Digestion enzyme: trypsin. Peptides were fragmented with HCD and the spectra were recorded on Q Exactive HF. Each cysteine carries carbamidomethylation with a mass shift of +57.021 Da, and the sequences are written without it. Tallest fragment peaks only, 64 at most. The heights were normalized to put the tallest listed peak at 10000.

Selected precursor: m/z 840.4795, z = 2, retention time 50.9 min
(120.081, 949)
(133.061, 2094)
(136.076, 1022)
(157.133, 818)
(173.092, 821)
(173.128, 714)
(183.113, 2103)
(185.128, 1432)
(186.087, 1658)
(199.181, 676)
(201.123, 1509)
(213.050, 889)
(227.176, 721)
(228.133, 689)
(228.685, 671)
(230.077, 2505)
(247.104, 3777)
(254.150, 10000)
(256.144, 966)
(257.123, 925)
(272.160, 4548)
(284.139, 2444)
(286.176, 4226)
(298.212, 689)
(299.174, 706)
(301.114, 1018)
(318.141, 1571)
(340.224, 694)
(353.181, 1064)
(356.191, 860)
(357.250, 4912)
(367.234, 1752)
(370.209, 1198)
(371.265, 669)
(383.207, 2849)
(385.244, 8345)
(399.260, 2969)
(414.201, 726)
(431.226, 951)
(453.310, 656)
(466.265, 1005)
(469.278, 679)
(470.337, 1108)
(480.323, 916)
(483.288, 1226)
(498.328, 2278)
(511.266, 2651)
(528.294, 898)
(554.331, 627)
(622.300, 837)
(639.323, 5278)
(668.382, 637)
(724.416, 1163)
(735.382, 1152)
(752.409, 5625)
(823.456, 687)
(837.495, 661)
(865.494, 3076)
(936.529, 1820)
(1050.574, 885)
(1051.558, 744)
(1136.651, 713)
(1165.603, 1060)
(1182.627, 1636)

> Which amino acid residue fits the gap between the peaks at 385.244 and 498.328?
Spacing 113.084 -> leucine or isoleucine (L/I), residue mass 113.084.

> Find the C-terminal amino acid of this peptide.
Asparagine, i.e. N.

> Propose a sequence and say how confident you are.
  VTALIPWVQQILANN (0.99)

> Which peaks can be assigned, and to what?
y1 133.061
int(AL-28) 157.133
int(TA) 173.092
a2 173.128
b2-18 183.113
int(AL) 185.128
int(AN) 186.087
int(LI-28) 199.181
b2 201.123
int(LI) 227.176
int(VQ) 228.133
y2-17 230.077
y2 247.104
b3-18 254.150
int(PW-28) 256.144
int(QQ) 257.123
b3 272.160
int(PW) 284.139
int(TAL) 286.176
int(ALI) 298.212
int(LAN) 299.174
y3-17 301.114
y3 318.141
int(VQQ) 356.191
a4 357.250
b4-18 367.234
int(QQI) 370.209
int(PWV) 383.207
b4 385.244
int(TALI) 399.260
y4-17 414.201
y4 431.226
int(VQQI) 469.278
a5 470.337
b5-18 480.323
b5 498.328
int(PWVQ) 511.266
int(PWVQQ) 639.323
int(PWVQQI) 752.409
b10 1136.651
y10-17 1165.603
y10 1182.627

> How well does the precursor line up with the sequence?
The calculated m/z is 840.4776, so the error is +2.3 ppm.

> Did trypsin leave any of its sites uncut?
Missed sites: 0.

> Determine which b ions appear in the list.
b2, b3, b4, b5 and b10.

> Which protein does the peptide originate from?
chymotrypsin (A0A8D0Y4D2), residues 316 to 330; number of other genes with the same peptide: 11.